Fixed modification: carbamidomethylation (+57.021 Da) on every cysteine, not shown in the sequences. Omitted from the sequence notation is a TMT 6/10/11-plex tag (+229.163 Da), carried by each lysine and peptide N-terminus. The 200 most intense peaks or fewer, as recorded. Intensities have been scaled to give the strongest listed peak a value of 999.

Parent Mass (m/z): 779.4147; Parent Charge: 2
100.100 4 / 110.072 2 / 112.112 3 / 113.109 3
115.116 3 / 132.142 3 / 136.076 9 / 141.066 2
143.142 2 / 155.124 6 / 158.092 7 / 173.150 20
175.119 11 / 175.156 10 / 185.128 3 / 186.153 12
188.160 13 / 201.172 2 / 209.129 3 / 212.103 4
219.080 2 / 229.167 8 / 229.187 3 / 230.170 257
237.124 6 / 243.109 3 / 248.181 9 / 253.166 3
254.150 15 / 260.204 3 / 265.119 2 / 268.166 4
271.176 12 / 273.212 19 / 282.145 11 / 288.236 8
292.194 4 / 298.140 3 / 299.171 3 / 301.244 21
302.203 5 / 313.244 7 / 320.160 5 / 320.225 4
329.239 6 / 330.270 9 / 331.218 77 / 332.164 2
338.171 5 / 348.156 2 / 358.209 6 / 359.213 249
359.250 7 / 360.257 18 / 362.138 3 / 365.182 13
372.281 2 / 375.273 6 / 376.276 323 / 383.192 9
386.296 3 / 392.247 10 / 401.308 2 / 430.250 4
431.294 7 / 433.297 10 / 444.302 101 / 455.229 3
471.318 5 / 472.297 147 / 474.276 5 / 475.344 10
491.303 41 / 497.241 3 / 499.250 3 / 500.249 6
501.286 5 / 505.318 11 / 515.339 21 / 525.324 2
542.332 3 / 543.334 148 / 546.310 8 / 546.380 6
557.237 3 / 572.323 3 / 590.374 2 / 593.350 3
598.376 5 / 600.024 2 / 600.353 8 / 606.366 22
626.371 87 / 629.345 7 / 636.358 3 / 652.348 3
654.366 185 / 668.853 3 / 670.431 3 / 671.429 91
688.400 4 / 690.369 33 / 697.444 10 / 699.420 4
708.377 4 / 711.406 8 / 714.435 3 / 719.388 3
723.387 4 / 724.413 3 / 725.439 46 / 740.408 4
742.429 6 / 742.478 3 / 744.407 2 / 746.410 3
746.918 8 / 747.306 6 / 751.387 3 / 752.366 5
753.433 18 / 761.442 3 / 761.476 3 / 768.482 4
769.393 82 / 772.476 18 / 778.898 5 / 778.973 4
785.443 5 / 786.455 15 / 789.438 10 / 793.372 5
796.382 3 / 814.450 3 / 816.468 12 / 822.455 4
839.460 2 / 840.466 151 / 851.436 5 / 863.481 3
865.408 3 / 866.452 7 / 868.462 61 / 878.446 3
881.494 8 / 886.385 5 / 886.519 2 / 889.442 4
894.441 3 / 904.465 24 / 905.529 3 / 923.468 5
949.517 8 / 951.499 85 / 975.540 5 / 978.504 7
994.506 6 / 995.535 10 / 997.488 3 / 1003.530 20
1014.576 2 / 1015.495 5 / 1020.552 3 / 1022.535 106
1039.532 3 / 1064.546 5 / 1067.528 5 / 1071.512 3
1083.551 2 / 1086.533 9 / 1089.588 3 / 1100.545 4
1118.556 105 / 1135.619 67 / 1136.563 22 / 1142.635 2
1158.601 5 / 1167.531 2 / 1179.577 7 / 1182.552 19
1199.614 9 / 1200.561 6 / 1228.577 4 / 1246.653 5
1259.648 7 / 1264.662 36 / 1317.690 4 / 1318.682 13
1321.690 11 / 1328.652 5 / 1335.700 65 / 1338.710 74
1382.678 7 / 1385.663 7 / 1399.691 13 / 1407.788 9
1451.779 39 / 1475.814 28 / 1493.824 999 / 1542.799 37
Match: EIAM[Oxidation]VDYDK, probability 99%
Modified residues: oxidation on M4; Calculated monoisotopic mass: 1556.8162 Da; Precursor mass error: -0.9 ppm; Matched intensity: 52%; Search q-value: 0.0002; Observed mass: 1556.815 Da; Residues the ladder does not order: none
Marked peaks: 136.076 imm(Y) | 230.170 whole tag | 331.218 a1 | 332.164 internal IAM[Oxidation] | 359.213 b1 | 359.250 y1-NH3 | 362.138 internal M[Oxidation]VD | 376.276 y1 | 444.302 a2 | 472.297 b2 | 474.276 y2-NH3 | 491.303 y2 | 499.250 y6-H2O++ | 515.339 a3 | 525.324 b3-H2O | 543.334 b3 | 626.371 b4-CH4SO | 636.358 y3-H2O | 654.366 y3 | 690.369 b4 | 725.439 b5-CH4SO | 751.387 y4-H2O | 752.366 y4-NH3 | 761.442 a5 | 769.393 y4 | 789.438 b5 | 840.466 b6-CH4SO | 851.436 y5-NH3 | 868.462 y5 | 904.465 b6 | 951.499 y6-CH4SO | 997.488 y6-H2O | 1003.530 b7-CH4SO | 1015.495 y6 | 1022.535 y7-CH4SO | 1039.532 a7 | 1067.528 b7 | 1086.533 y7 | 1118.556 b8-CH4SO | 1135.619 y8-CH4SO | 1182.552 b8 | 1199.614 y8

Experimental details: The material is from Staphylococcus aureus. Conditions of this sample: tmt mix: ticagrelor doses and temperatures (2D thermal proteome profiling). Protease for the digest: trypsin. Instrument of acquisition: Q Exactive.